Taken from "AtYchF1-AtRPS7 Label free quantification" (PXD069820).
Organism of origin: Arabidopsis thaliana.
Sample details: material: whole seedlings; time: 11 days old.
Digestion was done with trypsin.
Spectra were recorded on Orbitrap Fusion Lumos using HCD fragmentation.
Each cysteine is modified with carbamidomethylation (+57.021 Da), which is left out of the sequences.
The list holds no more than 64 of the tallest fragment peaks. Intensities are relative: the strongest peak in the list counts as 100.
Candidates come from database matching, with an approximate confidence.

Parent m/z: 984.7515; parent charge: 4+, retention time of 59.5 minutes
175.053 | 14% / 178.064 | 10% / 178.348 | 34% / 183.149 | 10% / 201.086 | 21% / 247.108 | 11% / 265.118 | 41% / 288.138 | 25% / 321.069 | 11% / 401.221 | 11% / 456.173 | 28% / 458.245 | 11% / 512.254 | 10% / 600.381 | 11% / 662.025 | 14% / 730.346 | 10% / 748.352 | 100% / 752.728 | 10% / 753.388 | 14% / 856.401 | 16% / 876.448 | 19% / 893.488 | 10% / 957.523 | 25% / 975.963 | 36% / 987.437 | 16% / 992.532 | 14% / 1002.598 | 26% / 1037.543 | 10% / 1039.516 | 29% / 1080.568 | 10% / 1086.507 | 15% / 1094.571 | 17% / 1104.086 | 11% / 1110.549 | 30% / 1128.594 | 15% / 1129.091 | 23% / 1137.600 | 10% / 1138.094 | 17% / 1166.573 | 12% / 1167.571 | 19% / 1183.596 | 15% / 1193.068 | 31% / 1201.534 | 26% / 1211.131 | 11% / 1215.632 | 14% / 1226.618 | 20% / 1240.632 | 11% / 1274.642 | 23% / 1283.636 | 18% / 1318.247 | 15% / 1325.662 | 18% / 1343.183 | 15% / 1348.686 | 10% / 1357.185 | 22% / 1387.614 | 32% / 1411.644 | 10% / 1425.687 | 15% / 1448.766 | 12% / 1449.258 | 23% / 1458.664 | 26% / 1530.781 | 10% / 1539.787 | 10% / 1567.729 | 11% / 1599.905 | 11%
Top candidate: EYPGAFIRIIGFDNTRQVQCISFIAYKPPSFTEA
Conf.: possible, 60%
Other possibilities: none of these - possible, 40%
Peak assignments: 201.086 (y2-18) | 265.118 (a2) | 730.346 (y7-18) | 748.352 (y7) | 876.448 (y8) | 1039.516 (y9) | 1094.571 (b19-18^2+) | 1110.549 (y10) | 1183.596 (b20^2+) | 1274.642 (b22-18^2+) | 1348.686 (b23-17^2+) | 1357.185 (b23^2+) | 1449.258 (b25^2+) | 1530.781 (b26^2+)
Further peaks fit a co-eluting peptide: LEGPIAWDVMYNFEQR, charge 2, m/z 984.47; its peaks: 856.401 (y6) | 987.437 (y7) | 1086.507 (y8) | 1201.534 (y9) | 1387.614 (y10)